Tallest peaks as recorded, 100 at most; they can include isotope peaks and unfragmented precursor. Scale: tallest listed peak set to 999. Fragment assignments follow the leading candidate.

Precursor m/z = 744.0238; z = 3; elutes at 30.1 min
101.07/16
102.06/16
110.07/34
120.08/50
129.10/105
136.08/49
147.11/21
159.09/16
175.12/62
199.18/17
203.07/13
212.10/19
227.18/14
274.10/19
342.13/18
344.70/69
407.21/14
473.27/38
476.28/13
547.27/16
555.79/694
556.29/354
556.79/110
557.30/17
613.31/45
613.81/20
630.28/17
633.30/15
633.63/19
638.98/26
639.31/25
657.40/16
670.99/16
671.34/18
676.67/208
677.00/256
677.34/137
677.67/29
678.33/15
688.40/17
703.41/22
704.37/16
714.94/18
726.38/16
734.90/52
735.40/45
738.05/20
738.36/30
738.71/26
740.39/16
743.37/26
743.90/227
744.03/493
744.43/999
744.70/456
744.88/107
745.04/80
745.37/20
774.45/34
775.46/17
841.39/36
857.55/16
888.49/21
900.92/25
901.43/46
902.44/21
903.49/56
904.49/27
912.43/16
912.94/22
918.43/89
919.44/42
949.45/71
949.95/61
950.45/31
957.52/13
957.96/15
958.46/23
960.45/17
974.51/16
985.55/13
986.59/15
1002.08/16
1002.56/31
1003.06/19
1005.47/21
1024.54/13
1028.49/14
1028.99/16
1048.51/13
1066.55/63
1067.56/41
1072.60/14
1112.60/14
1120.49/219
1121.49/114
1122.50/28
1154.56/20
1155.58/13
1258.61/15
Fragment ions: y1+ 175.12, y3+ 407.21, y6+ 678.33, y7+ 841.39, y9++ 555.79, y10++ 613.31, y16++ 957.96, y16+++ 638.98, y17+++ 676.67, b2+ 203.07, b9+ 1005.47, b10+ 1120.49, b16++ 912.43, y9-NH3++ 547.27, y15-NH3++ 900.92, y16-NH3++ 949.45, immonium E 102.06, immonium F 120.08, immonium Y 136.08, y9++ isotope 556.29, y9++ 2nd isotope 556.79, y9++ 3rd isotope 557.30, y10++ isotope 613.81, y16+++ isotope 639.31, y17+++ isotope 677.00, y17+++ 2nd isotope 677.34, y17+++ 3rd isotope 677.67, y15-NH3++ isotope 901.43, y16-NH3++ isotope 949.95, y16-NH3++ 2nd isotope 950.45, y16++ isotope 958.46, b10+ isotope 1121.49, b10+ 2nd isotope 1122.50
Peptide matches:
  SDLPSFSRDDIRYAAEMTR, probability 0.99
Modifications: none | Elemental formula: C94H148N28O33S | Monoisotopic mass: 2229.0484 Da | Precursor error: +0.5 ppm | Matched intensity: 42% | Bond coverage: 8 of 18 | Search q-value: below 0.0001 | Protein's organism: Akkermansia muciniphila

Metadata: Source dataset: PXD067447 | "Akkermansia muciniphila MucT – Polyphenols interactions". The material is from Akkermansia muciniphila ATCC BAA-835. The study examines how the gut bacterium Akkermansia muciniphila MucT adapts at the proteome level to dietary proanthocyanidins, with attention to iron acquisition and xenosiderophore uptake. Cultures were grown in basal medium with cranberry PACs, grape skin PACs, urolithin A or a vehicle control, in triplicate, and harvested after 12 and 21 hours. Conditions of this sample: strain: MucT (ATCC BAA-835); material: cells; medium: basal medium; treatment: vehicle control; time: 21 h. Cleaved with trypsin. The instrument was Orbitrap Exploris 480, and the fragmentation method was HCD.